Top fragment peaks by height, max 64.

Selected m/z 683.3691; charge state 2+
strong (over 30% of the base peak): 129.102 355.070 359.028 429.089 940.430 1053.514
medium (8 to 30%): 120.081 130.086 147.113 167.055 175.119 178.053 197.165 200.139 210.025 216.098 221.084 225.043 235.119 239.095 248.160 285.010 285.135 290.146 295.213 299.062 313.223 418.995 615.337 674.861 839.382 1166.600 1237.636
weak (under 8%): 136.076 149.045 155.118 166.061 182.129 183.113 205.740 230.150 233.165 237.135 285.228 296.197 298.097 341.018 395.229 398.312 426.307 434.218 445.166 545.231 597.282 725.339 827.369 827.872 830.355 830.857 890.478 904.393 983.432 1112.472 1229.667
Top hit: KAILTNQYMQR
Confidence: confident, 99%
Chemical formula: C59H100N18O17S; Precursor mass error: +0.1 ppm; Bonds covered: 9 of 10; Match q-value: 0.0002; From protein: Polyadenylate-binding protein 1-like (PABPC1L, Q4VXU2); Position in protein: 375-385; Species: Homo sapiens; Neutral mass: 1364.724 Da; Residues whose order the peaks leave open: M9-Q10
Explained peaks: y1 at 175.119; y3 at 434.218; y4 at 597.282; y5 at 725.339; y6 at 839.382; y7 at 940.430; y8 at 1053.514; y9 at 1166.600; y10 at 1237.636; b2 at 200.139; b3 at 313.223; b4 at 426.307; b2-H2O at 182.129; b2-NH3 at 183.113; b3-H2O at 295.213; b3-NH3 at 296.197; a3 at 285.228; a4 at 398.312; precursor-NH3²⁺ at 674.861; imm(Y) at 136.076

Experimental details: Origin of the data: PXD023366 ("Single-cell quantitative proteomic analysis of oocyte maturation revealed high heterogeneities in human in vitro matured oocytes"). Organism of origin: Homo sapiens. Sample conditions: material: oocyte (single cell); time: germinal vesicle stage; treatment: none (immature). Peptides were produced with trypsin as the protease. For these measurements the instrument was Q Exactive HF and fragmentation was done by HCD.